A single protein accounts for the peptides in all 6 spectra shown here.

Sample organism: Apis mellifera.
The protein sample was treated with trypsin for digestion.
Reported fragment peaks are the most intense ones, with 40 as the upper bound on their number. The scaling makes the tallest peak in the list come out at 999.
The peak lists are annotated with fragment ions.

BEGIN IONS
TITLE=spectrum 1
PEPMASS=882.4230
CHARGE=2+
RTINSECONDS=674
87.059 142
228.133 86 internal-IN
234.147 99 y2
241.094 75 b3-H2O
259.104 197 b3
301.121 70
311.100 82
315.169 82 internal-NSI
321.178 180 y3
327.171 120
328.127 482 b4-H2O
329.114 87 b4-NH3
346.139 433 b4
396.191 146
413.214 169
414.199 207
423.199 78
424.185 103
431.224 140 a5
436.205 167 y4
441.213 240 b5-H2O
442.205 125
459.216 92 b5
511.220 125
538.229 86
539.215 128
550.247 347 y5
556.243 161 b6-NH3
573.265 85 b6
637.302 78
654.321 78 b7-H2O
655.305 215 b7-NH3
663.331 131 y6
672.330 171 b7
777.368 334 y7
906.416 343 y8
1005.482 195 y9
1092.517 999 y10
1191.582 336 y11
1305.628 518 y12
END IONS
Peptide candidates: {"SGNSINVSVENINDSSK": "99%"}

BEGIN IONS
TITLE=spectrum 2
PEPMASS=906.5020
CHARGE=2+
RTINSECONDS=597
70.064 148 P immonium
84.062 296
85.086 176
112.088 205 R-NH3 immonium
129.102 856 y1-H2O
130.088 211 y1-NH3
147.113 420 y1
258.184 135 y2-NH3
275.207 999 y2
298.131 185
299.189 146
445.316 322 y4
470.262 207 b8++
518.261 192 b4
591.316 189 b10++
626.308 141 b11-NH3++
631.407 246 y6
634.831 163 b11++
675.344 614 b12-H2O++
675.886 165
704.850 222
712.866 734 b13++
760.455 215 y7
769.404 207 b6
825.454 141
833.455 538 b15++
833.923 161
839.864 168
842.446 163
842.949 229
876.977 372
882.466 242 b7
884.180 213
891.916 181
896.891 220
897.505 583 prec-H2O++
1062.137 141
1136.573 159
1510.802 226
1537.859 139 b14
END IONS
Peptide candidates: {"RPYTHNLGLESVGIKK": "99%"}

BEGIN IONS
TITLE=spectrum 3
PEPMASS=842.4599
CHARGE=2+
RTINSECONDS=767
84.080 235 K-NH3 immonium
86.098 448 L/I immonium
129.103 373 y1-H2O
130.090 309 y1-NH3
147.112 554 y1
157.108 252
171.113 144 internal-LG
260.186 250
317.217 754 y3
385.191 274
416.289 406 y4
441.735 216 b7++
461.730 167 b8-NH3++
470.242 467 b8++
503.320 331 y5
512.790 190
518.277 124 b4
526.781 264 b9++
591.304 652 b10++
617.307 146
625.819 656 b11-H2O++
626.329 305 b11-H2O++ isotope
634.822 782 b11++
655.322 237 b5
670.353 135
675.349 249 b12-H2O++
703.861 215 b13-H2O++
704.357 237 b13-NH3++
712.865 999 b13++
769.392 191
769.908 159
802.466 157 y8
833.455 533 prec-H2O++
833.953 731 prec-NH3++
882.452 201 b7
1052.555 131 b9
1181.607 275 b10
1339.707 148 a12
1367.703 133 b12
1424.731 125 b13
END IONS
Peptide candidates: {"RPYTHNLGLESVGIK": "99%"}

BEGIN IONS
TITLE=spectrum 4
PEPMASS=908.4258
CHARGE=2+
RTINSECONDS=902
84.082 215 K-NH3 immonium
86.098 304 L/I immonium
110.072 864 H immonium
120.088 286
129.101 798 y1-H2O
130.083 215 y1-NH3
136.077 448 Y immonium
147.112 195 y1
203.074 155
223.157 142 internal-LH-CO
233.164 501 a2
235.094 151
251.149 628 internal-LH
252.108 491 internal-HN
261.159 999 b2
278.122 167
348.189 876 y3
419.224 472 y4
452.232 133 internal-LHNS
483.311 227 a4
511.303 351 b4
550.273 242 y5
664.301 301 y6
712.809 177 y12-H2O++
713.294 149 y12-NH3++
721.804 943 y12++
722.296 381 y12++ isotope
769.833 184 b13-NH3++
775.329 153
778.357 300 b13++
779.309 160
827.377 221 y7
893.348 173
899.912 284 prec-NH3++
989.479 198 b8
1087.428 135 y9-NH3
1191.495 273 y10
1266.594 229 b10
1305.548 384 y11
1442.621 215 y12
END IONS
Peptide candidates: {"FLLHNSNYYNMASNK": "99%"}

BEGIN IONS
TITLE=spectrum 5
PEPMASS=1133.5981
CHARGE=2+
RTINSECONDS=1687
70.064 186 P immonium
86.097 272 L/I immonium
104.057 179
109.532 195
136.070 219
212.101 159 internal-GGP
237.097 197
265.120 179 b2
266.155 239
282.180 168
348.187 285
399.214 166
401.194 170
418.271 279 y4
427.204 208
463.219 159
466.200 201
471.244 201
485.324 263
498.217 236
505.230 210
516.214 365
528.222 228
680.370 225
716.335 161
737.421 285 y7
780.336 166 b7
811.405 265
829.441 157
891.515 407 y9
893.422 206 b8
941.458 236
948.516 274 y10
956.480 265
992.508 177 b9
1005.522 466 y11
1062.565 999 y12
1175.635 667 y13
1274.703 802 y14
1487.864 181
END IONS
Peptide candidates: {"YTTLDADLVVIGGGPGGYVASIK": "99%"}

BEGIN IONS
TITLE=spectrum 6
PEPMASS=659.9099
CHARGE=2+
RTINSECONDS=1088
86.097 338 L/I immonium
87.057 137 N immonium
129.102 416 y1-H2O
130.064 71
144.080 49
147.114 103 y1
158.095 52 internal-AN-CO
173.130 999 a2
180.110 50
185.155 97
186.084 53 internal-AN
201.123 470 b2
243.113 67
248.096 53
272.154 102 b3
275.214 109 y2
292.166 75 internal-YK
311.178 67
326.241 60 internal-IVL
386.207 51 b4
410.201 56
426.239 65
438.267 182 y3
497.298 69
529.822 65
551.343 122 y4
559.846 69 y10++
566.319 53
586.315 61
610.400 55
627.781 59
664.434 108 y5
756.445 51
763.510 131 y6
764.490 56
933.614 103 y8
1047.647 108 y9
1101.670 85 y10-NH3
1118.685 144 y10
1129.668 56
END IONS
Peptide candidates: {"SLANGIVLLYKK": "99%"}

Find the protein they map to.
Dihydrolipoyl dehydrogenase (LOC102655391, A0A7M7MTH1).

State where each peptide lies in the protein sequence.
YTTLDADLVVIGGGPGGYVASIK (34-56), FLLHNSNYYNMASNK (87-101), SLANGIVLLYKK (130-141), SGNSINVSVENINDSSK (282-298), RPYTHNLGLESVGIK (314-328), RPYTHNLGLESVGIKK (314-329).

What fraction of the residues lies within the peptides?
They cover 16% of the protein, 83 of its 507 residues.